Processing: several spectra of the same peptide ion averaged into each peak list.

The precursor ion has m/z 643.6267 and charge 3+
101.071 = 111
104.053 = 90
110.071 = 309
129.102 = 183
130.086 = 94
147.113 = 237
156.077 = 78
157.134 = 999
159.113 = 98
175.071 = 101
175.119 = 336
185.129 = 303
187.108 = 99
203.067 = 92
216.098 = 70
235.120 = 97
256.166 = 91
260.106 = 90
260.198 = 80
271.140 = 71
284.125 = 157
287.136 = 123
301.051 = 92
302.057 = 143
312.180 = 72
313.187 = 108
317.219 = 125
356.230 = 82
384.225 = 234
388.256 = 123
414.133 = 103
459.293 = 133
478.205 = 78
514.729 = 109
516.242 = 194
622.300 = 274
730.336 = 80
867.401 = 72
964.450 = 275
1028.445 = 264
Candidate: ALN[Deamidated]SVEASQPHQDQM[Oxidation]EK (low)
Ions assigned: y1 +K 147.113, y8 1028.445, y8^2 514.729, b2 +AL 185.129, y1-H2O 129.102, y1-NH3 130.086, y6-CH4SO 730.336, y7-CH4SO 867.401, y8-CH4SO 964.450, a2 157.134, precursor-CH4SO^3 622.300, ASQ internal 287.136, PHQD internal 478.205, immonium Q 101.071, immonium M 104.053, immonium H 110.071

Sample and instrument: The sample comes from Escherichia coli. The method of fragmentation was HCD.